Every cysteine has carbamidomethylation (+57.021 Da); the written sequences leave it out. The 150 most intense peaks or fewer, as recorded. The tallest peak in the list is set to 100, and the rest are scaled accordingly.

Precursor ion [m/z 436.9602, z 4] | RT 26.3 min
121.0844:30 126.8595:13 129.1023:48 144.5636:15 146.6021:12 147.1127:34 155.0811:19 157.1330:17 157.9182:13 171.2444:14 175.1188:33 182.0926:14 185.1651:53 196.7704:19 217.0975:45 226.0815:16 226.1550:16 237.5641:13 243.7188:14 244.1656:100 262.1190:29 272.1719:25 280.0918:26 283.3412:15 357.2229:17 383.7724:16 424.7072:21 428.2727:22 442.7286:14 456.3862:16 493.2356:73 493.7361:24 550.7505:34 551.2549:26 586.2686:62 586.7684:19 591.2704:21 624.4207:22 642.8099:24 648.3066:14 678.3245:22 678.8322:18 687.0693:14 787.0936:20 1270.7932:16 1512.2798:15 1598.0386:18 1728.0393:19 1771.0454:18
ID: FNQALADHSMSDRPR
Certainty: 99%
Modified residues: none; Formula: C72H113N25O24S; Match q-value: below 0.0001; Protein: SRP receptor subunit alpha (srpra, A0A8C4EMB8); Observed mass: 1743.812 Da; Order not shown by the fragments: F1-N2, S9-D12
Fragment assignments: 493.24 y8^2 | 586.27 y10^2 | 550.75 y9^2 | 175.12 y1 | 262.12 b2 | 551.25 y9^2+i | 272.17 y2 | 493.74 y8^2+i | 642.81 y11^2 | 678.32 y12^2 | 428.27 y3 | 424.71 y7^2 | 586.77 y10^2+i | 678.83 y12^2+i

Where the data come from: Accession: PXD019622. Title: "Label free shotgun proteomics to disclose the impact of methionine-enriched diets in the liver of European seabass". The sample analysed here came from Dicentrarchus labrax. Conditions of this sample: material: liver; time: 85 days of feeding. The digest was prepared with trypsin. Note that the instrument was Q Exactive.